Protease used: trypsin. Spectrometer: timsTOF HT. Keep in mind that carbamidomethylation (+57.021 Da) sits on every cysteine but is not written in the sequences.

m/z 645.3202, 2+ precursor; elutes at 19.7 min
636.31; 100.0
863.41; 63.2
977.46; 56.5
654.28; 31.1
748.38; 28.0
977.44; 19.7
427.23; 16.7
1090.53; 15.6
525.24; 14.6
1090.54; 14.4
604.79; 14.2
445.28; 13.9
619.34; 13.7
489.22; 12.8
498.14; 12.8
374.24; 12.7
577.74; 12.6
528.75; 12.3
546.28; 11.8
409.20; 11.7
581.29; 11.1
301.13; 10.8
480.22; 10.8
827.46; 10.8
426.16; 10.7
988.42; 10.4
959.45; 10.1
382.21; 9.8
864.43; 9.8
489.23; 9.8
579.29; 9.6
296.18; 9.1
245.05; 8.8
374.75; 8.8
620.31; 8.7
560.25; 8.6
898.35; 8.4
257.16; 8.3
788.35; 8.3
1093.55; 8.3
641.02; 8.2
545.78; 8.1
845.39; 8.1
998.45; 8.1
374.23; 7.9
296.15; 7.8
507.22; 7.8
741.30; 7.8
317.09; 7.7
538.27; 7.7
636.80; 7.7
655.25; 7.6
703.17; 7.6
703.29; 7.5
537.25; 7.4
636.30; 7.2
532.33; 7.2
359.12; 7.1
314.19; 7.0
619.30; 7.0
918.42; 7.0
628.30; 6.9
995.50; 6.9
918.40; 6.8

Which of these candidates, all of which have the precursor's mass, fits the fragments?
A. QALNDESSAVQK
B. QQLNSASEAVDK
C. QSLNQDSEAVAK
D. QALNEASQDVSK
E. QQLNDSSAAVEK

(A)
Number of matched b and y ions: 11 for A, 1 for B, 1 for C, 7 for D and 1 for E.

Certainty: 99%
Explained peaks: 374.24 y3, 427.23 b4, 445.28 y4, 480.22 y9-H2O++, 489.23 y9++, 525.24 b5-NH3, 537.25 y10-NH3++, 545.78 y10++, 581.29 y11++, 619.34 y6, 636.31 precursor-H2O++, 636.80 precursor-NH3++, 654.28 b6-NH3, 741.30 b7-NH3, 748.38 y7, 845.39 y8-H2O, 863.41 y8, 959.45 y9-H2O, 977.46 y9, 998.45 b10-NH3, 1090.54 y10